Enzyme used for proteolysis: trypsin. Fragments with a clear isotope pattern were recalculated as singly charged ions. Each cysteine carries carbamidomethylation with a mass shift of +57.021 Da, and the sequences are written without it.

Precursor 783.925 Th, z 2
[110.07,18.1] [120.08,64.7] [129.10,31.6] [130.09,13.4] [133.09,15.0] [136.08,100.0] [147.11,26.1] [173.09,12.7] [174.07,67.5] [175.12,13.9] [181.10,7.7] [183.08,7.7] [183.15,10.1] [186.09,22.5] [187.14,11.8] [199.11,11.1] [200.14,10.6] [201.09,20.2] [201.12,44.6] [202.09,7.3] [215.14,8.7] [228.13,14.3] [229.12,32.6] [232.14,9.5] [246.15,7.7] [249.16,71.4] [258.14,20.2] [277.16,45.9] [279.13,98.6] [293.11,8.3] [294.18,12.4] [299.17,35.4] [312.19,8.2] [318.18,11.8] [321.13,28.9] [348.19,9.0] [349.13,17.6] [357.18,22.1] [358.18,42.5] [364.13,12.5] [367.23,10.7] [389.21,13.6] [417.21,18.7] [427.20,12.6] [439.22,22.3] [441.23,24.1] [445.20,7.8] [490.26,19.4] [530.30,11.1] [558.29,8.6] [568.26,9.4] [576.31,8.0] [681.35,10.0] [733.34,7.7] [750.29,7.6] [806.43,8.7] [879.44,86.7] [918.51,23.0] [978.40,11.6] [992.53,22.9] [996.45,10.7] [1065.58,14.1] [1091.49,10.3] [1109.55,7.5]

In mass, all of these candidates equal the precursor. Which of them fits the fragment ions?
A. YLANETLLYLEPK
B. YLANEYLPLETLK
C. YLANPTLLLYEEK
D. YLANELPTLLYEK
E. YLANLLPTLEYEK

E.

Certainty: near certain, 99%
Assignments: 147.11 -> y1 +K, 439.22 -> y3 +YE, 568.26 -> y4 +E, 681.35 -> y5 +L, 879.44 -> y7 +PT, 992.53 -> y8 +L, 277.16 -> b2 +YL, 348.19 -> b3 +A, 129.10 -> y1-H2O, 130.09 -> y1-NH3, 258.14 -> y2-H2O, 558.29 -> b5-NH3, 249.16 -> a2, 294.18 -> int. LPT-H2O, 299.17 -> int. LAN, 312.19 -> int. LPT, 441.23 -> int. PTLE, 733.34 -> int. PTLEYE, 136.08 -> imm. Y